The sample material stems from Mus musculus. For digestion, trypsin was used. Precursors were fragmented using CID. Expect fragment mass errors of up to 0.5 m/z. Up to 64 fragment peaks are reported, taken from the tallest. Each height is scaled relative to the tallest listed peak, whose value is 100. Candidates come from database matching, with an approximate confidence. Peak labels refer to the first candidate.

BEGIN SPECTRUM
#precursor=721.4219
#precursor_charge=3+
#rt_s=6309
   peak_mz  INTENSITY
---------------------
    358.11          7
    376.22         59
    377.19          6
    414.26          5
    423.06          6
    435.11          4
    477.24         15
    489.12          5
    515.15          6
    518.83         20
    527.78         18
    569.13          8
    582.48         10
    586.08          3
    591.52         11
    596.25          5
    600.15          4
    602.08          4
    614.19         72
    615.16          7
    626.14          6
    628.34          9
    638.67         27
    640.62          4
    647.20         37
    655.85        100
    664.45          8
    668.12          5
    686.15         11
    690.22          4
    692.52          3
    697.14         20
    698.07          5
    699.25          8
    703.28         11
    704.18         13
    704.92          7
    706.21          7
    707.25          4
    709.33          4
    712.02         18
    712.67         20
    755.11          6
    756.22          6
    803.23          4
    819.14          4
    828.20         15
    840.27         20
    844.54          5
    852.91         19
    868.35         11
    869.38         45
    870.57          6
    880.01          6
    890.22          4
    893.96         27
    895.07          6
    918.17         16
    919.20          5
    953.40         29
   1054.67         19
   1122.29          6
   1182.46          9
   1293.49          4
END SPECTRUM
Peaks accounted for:
* 376.22 = y1
* 626.14 = y3
* 868.35 = y5
* 1293.49 = y9
* 647.20 = y9++
* 414.26 = b2
* 515.15 = b3
* 628.34 = b4
* 699.25 = b5
* 869.38 = b7
* 591.52 = b10++
* 844.54 = b14++
* 893.96 = b15++
* 358.11 = y1-H2O
* 582.48 = b10-H2O++
* 704.18 = y10++ or b12++
* 377.19 = y1 iso1
* 870.57 = b7 iso1
Ranking: {"(+229.16)-AITIAGIPQSIIEC(+47.98)VK(+229.16)": "90%"}
PTMs: a TMT 6/10/11-plex tag on the N-terminus, trioxidation on C14 and a TMT 6/10/11-plex tag on K16 | Precursor error: +0.2 ppm | Explained intensity: 31% | Source protein: Poly(rC)-binding protein 2 (Pcbp2, Q61990) | Location: 145-160